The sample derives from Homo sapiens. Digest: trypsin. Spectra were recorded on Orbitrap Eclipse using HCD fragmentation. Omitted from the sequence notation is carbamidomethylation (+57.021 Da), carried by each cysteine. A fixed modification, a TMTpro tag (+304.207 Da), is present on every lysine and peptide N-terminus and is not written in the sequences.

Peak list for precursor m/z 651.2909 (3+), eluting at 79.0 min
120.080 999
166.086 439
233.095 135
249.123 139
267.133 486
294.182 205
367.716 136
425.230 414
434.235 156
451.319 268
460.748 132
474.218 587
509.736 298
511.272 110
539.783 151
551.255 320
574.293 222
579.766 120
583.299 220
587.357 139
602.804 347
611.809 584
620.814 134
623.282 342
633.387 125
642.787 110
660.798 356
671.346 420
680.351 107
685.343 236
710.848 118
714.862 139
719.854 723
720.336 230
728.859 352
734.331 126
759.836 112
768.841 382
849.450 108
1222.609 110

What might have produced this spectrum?
#1 RGS(ph)FDATGSGFSMTF (0.99)

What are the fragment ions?
120.080: imm F
166.086: y(1)
233.095: int. MT
249.123: y(2)-H2O
267.133: y(2)
294.182: b(3)-H3PO4^2
367.716: b(4)-H3PO4^2
425.230: b(5)-H3PO4^2
460.748: b(6)-H3PO4^2
474.218: b(5)^2
509.736: b(6)^2
511.272: b(7)-H3PO4^2
539.783: b(8)-H3PO4^2
551.255: b(7)-H2O^2
579.766: b(8)-H2O^2
583.299: b(9)-H3PO4^2
587.357: b(3)-H3PO4
611.809: b(10)-H3PO4^2
623.282: b(9)-H2O^2
660.798: b(10)^2
728.859: b(12)-H3PO4^2
734.331: b(11)^2
768.841: b(12)-H2O^2
849.450: b(5)-H3PO4
1222.609: b(10)-H3PO4

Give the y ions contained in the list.
y1 and y2.

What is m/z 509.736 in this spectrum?
The peak at m/z 509.736 is the ion b(6)^2, which here means the first 6 residues (RGSFDA), charge 2+.

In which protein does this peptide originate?
Plectin (PLEC, Q15149), residues 4640 to 4654.

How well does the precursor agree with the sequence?
Error +0.1 ppm vs. calculated m/z 651.2909.